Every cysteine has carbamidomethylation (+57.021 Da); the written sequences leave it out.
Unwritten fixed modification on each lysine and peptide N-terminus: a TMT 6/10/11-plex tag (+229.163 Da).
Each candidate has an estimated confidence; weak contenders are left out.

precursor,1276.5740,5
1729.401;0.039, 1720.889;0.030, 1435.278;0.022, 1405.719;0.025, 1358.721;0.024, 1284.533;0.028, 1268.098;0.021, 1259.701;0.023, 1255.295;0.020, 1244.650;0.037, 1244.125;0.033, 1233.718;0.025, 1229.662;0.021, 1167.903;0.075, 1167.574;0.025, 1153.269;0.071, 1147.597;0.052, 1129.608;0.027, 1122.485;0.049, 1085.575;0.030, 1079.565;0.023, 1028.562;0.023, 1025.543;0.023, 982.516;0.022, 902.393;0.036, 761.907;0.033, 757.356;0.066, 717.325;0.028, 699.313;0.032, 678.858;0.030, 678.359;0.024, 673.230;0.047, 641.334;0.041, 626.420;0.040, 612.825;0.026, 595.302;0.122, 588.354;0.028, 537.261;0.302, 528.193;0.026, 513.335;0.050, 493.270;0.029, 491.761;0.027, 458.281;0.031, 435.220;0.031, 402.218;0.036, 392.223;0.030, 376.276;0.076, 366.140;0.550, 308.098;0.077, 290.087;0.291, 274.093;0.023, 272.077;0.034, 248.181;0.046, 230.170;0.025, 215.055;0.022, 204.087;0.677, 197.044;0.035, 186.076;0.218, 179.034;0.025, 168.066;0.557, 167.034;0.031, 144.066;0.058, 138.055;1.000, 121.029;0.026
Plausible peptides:
1. GDTHTQILEGLQFNLTQTSEADIHK plus an N-glycan near 3123 Da; its composition is open, taking the precursor as the M+1 isotope peak (probable)
Neutral mass: 6377.834 Da
Fragment annotation: 376.276 y1 | 513.335 y2 | 626.420 y3 | 1028.562 y7 | 1129.608 y8 | 1358.721 y10 | 402.218 b2 | 435.220 b6(2+) | 982.516 b7 | 491.761 b7(2+) | 612.825 b9(2+) | 641.334 b10(2+) | 761.907 b12(2+) | 138.055 ox HexNAc fragment | 144.066 ox HexNAc fragment | 168.066 ox HexNAc-2H2O | 186.076 ox HexNAc-H2O | 204.087 ox HexNAc | 274.093 ox NeuAc-H2O | 366.140 ox HexHexNAc | 528.193 ox Hex2HexNAc | 1085.575 Y0(3+) | 1153.269 Y1(3+) | 1729.401 Y1(2+) | 230.170 whole tag

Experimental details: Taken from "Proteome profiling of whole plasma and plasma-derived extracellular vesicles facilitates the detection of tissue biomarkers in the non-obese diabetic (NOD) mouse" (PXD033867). The sample was sourced from Mus musculus. Plasma from pre-diabetic NOD mice (a type 1 diabetes model) was profiled as whole depleted plasma and as plasma-derived extracellular vesicle fractions. The aim was to test whether parallel analysis increases proteome depth and helps find tissue-enriched proteins. The sample: strain: NOD; fraction: HiRIEF fraction 02. Enzyme used for proteolysis: trypsin. Spectra were acquired by HCD fragmentation; the instrument was Q Exactive HF.